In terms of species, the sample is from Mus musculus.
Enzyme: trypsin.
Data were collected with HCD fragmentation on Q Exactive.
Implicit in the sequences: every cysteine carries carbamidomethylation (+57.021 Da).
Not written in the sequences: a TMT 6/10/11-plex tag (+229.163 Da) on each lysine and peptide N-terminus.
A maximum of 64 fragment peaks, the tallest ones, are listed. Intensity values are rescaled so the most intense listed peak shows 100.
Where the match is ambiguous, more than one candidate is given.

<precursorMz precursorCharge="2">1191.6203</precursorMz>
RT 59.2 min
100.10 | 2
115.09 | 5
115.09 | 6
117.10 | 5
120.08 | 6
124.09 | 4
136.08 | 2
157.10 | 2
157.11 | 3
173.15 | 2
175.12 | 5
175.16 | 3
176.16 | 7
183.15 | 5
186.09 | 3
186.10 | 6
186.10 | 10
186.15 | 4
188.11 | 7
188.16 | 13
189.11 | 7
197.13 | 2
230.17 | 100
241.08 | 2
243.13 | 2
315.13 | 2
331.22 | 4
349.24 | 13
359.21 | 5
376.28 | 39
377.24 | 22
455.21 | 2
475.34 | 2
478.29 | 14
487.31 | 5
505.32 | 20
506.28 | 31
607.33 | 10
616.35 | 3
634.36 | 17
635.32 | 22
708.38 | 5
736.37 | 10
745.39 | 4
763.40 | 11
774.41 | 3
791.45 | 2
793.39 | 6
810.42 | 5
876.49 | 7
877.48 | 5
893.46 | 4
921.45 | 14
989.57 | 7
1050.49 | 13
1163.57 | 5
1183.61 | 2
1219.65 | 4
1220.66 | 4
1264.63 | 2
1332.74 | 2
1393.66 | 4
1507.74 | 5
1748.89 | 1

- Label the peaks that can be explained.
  [(120.08, "immonium F"), (186.09, "internal GQ"), (230.17, "cleaved tag"), (243.13, "internal EL"), (315.13, "internal GQE"), (349.24, "a1"), (376.28, "y1"), (377.24, "b1"), (478.29, "a2"), (487.31, "y2-H2O"), (505.32, "y2"), (506.28, "b2"), (607.33, "a3"), (616.35, "y3-H2O"), (634.36, "y3"), (635.32, "b3"), (708.38, "a4"), (736.37, "b4"), (745.39, "y4-H2O"), (763.40, "y4"), (793.39, "b5"), (876.49, "y5"), (893.46, "a6"), (921.45, "b6"), (989.57, "y6"), (1050.49, "b7"), (1163.57, "b8"), (1264.63, "b9"), (1332.74, "y9"), (1393.66, "b10")]

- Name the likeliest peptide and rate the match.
  FEETGQELTELLEEEK - very strong, 99%